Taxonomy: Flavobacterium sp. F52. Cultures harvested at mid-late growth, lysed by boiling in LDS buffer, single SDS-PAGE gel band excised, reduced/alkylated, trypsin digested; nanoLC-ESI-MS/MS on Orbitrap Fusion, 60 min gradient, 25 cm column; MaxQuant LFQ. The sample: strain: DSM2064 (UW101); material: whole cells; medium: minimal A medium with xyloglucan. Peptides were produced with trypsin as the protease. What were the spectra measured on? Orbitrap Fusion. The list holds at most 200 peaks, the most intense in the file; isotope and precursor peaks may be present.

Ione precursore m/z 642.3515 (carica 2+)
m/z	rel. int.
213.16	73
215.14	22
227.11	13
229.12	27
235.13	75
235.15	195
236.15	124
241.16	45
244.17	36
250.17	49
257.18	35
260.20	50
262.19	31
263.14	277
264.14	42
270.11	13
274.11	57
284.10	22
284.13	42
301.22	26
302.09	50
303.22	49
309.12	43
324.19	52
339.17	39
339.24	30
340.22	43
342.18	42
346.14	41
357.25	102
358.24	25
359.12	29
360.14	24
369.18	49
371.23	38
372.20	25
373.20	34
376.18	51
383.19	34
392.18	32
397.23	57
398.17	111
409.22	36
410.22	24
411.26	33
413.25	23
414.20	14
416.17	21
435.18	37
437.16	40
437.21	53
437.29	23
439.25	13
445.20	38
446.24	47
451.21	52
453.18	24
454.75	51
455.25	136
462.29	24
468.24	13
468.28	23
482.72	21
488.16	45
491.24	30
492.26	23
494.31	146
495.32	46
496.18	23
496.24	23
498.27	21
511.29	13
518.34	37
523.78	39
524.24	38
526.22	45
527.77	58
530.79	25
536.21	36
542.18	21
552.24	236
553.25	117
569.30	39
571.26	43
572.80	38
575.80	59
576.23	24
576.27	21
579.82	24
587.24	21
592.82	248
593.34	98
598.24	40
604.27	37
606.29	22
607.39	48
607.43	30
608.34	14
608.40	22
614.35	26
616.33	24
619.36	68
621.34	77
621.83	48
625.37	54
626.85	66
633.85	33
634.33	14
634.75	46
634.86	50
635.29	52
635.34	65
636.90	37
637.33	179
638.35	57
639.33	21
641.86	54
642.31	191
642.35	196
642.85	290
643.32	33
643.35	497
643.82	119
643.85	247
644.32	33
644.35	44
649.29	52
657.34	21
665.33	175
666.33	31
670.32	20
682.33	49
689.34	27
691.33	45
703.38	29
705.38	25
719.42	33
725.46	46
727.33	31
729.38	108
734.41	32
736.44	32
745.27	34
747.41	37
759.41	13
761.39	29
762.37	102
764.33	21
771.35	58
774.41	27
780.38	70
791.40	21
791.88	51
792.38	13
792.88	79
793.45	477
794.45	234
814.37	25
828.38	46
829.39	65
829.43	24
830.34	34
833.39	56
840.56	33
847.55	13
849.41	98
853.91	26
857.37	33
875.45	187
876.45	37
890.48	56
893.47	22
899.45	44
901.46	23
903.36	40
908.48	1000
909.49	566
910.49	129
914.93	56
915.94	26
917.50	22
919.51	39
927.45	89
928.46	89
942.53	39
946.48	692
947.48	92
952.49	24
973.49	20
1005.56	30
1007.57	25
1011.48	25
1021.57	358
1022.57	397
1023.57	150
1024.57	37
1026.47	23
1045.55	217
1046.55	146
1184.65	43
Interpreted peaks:
260.20,y2+
357.25,y3+
494.31,y4+
607.39,y5+
736.44,y6+
793.45,y7+
397.23,y7++
908.48,y8+
454.75,y8++
1021.57,y9+
511.29,y9++
1184.65,y10+
592.82,y10++
263.14,b2+
491.24,b4+
927.45,b8+
569.30,b10++
340.22,y3-NH3+
890.48,y8-H2O+
446.24,y8-NH3++
235.15,a2+
633.85,precursor-NH3++
642.35,precursor++
392.18,internal YID
437.21,internal GEIH
264.14,b2+ M+1
642.85,precursor++ M+1
794.45,y7+ M+1
909.49,y8+ M+1
910.49,y8+ M+2
928.46,b8+ M+1
1022.57,y9+ M+1
1023.57,y9+ M+2
1024.57,y9+ M+3
Peptide: VYIDGEIHPIK
Confidence: secure
Mods: none; Molecular formula: C60H94N14O17; Intensity explained: 38%; Bond coverage: 10 of 10